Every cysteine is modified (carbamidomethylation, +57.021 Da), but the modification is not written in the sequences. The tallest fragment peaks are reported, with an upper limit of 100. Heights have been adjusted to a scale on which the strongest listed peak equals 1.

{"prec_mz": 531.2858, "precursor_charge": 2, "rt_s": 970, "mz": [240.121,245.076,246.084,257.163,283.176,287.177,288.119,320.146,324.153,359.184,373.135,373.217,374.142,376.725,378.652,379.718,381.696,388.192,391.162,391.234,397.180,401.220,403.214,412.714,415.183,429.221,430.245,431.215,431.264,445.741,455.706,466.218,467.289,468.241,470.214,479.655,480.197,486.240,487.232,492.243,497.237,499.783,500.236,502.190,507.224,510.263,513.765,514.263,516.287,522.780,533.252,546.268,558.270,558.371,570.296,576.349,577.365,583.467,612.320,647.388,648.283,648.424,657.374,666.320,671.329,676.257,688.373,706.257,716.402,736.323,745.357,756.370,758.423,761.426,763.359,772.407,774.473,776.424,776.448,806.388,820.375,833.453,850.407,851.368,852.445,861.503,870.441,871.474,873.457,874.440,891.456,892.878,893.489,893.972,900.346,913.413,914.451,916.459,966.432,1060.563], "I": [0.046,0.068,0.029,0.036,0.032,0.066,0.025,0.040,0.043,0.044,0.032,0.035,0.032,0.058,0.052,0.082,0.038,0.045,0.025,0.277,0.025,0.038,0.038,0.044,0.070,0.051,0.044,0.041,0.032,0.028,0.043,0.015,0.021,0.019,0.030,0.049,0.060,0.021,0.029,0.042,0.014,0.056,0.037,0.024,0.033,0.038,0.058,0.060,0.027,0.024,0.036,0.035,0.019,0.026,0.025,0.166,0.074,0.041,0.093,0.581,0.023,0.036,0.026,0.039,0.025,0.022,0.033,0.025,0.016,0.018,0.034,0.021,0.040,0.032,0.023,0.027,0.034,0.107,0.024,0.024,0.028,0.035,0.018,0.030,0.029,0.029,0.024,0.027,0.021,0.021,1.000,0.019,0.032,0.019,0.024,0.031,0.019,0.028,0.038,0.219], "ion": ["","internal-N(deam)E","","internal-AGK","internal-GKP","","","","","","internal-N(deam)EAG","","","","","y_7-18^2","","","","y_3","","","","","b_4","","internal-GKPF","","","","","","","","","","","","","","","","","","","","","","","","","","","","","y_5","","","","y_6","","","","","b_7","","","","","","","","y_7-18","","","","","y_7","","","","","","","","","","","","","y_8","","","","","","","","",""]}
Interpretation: GLN(deam)EAGKPFK (99%)
Modifications: deamidation on N3
Monoisotopic mass: 1060.5553 Da
Matched intensity: 45%
Backbone bonds with an ion: 5 of 9
From protein: PepSY domain-containing protein (BruAb2_0226, Q579L7)
Location: 23-32

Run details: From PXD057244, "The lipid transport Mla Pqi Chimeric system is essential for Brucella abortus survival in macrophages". Sample origin: Brucella abortus. Experimental condition: material: cell lysate; extract: Strep-tag affinity pull-down of MpcA (MagStrep XT beads). Enzyme: trypsin. Measurements were performed with timsTOF Pro as the instrument.